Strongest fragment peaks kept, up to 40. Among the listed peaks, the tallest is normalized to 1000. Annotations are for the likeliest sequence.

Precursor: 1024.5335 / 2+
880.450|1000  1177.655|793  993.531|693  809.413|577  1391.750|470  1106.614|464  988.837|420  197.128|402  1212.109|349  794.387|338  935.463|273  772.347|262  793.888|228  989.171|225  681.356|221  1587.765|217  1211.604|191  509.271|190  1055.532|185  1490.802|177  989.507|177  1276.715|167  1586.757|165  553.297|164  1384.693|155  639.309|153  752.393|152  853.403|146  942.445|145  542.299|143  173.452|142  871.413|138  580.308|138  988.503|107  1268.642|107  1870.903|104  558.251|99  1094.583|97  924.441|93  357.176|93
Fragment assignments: 509.271 (y4), 580.308 (y5 +A), 681.356 (y6 +T), 752.393 (y7 +A), 809.413 (y8 +G), 880.450 (y9 +A), 993.531 (y10 +I), 1106.614 (y11 +L), 1177.655 (y12 +A), 1276.715 (y13 +V), 1391.750 (y14 +D), 1490.802 (y15 +V), 357.176 (b4), 558.251 (b7 +GGS), 772.347 (b9 +VD), 871.413 (b10 +V), 942.445 (b11 +A), 1055.532 (b12 +L), 639.309 (b8-H2O), 853.403 (b10-H2O), 924.441 (b11-H2O)
Top hit: AGLDGGSVDVALIAGATAYQAK
ID confidence: secure
Theoretical neutral mass: 2047.0586 Da | Matched intensity: 61% | Cleavages seen: 13 of 21 | From protein: Sulfonate transport system substrate-binding protein (ABID13_005343, A0A3E2V6S3) | Protein's organism: Enterocloster citroniae | Measured neutral mass: 2047.052 Da | Order taken from the database: A1-D4, G5-S7, Y19-K22

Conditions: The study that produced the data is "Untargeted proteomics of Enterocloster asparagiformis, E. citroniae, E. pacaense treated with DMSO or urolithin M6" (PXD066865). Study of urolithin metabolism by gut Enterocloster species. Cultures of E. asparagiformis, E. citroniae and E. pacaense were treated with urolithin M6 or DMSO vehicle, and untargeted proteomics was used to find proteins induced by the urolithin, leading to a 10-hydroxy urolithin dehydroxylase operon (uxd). Sample details: material: cell lysate; treatment: vehicle (DMSO); time: 4 h. Proteins were digested with trypsin. Instrument for these spectra: Orbitrap Fusion.